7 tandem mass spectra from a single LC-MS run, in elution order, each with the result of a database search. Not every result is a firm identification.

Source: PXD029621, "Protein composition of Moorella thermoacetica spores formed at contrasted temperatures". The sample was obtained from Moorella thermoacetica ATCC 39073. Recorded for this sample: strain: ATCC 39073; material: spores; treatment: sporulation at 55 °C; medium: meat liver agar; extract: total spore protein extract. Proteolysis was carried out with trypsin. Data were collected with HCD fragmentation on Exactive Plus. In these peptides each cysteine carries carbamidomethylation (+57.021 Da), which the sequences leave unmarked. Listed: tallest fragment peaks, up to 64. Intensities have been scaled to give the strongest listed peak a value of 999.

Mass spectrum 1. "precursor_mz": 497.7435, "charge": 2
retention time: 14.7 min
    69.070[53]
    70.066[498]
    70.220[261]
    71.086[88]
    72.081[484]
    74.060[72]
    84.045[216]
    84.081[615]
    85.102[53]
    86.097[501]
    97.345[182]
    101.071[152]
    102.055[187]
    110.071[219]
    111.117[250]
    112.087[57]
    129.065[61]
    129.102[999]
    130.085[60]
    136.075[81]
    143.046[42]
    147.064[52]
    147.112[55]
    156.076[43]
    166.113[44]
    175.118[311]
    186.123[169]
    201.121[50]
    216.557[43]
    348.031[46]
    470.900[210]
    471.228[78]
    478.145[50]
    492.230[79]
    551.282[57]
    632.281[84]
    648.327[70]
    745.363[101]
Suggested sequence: KGEMVMGSR
Est. probability: 30%
Ion assignments: 175.118 y1+, 186.123 b2+, 72.081 imm(V), 84.045 imm(E-H2O), 84.081 imm(K-NH3), 102.055 imm(E), 112.087 imm(R-NH3)

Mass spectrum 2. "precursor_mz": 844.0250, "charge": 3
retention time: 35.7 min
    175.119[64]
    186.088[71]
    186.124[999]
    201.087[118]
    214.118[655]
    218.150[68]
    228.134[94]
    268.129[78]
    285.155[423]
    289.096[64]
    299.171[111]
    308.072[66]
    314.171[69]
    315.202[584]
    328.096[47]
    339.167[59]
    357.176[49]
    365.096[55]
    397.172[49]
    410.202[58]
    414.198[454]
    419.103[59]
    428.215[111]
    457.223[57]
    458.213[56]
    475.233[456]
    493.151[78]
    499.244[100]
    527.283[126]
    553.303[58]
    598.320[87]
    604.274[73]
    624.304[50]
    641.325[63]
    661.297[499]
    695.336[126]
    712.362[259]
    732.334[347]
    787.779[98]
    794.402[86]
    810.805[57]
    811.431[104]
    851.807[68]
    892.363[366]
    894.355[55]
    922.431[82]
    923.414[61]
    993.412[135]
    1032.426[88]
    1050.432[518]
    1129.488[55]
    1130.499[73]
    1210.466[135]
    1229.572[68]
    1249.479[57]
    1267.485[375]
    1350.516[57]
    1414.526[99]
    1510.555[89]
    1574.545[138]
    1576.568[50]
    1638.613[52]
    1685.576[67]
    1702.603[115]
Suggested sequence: unassigned

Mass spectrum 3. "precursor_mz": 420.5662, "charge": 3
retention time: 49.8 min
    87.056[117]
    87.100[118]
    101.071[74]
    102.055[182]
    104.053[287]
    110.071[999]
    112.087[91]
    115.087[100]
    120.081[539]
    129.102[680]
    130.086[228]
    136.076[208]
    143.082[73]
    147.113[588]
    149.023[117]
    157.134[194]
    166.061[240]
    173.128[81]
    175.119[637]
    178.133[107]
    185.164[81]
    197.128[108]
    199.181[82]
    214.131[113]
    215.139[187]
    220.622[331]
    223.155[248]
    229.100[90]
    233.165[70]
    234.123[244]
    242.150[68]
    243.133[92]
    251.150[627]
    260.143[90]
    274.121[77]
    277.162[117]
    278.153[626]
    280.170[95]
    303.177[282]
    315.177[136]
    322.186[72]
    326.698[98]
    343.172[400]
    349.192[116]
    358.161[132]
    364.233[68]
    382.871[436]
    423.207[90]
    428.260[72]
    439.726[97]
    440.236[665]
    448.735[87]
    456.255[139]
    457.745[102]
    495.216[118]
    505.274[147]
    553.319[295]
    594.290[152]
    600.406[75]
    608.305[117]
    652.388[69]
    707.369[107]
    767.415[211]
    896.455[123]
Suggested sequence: unidentified

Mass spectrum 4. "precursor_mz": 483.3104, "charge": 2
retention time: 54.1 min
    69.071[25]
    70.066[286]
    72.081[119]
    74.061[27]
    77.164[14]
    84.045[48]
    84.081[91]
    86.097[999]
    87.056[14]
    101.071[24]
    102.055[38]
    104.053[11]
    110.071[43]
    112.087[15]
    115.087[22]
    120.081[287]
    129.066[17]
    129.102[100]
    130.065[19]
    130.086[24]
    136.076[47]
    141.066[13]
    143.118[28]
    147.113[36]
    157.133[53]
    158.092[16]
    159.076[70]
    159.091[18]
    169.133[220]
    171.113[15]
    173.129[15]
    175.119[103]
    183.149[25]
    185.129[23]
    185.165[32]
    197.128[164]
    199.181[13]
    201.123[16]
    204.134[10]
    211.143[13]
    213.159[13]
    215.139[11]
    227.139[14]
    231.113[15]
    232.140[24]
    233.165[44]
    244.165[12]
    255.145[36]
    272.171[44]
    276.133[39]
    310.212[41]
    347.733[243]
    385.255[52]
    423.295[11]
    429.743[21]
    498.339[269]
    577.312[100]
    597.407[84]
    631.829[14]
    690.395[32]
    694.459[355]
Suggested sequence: TGIPVILPR
Est. probability: 99%
Ion assignments: 175.119 y1+, 272.171 y2+, 385.255 y3+, 498.339 y4+, 597.407 y5+, 347.733 y6++, 159.076 b2+, 158.092 y1-NH3+, 255.145 y2-NH3+, 141.066 b2-H2O+, 74.061 a1+, 244.165 a3+, 143.118 int. GI-CO, 169.133 int. PV-CO, 171.113 int. GI, 183.149 int. IP-CO, 185.165 int. VI-CO, 197.128 int. PV, 211.143 int. IP, 213.159 int. VI, 310.212 int. IPV, 423.295 int. IPVI, 70.066 imm(P), 72.081 imm(V), 86.097 imm(L/I), 112.087 imm(R-NH3)

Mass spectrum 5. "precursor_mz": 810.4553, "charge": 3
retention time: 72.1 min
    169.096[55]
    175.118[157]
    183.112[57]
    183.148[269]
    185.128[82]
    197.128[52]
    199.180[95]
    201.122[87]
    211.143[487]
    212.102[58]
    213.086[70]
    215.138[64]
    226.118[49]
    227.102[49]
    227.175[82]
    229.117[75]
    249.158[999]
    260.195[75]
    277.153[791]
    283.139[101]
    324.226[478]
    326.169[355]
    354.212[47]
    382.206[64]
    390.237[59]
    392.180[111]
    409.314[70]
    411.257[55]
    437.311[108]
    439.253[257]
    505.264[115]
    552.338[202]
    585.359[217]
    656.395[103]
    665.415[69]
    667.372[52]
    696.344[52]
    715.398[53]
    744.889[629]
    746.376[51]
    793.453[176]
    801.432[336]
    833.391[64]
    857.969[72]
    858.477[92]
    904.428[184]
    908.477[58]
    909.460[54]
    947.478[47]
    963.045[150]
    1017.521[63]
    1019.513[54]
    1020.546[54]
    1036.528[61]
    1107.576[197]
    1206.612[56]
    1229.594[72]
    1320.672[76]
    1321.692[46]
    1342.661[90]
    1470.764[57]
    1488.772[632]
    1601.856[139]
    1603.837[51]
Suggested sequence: unidentified

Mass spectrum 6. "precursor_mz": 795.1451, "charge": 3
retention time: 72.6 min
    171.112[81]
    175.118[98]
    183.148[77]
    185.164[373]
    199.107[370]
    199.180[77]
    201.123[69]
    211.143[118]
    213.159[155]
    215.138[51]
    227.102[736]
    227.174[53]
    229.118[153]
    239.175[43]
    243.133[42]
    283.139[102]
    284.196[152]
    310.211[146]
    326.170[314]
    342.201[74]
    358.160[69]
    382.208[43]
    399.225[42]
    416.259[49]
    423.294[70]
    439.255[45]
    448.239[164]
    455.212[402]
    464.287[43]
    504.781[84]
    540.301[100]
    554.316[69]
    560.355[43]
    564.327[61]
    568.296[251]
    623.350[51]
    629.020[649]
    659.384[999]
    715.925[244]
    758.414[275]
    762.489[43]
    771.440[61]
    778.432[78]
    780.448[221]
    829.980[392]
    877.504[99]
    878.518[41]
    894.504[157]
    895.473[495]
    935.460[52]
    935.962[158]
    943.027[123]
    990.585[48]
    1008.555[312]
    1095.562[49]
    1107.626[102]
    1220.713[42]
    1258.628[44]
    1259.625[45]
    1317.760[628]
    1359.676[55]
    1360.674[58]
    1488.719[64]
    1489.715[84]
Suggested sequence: unassigned

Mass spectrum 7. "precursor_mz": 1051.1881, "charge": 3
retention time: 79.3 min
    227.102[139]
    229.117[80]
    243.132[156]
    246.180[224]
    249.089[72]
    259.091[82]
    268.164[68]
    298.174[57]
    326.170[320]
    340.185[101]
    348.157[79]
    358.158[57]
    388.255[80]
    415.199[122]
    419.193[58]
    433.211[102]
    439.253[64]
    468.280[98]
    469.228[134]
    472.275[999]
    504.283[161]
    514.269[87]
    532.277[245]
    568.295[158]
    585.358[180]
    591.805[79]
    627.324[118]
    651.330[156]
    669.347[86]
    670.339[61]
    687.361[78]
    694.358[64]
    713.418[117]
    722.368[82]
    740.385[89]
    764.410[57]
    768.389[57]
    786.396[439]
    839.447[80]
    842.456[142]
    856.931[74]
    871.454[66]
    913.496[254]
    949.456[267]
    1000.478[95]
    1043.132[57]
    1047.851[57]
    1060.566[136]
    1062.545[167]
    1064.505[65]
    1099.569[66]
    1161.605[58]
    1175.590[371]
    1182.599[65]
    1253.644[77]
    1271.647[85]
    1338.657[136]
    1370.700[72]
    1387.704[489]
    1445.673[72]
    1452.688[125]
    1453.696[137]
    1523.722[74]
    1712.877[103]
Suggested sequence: no peptide assigned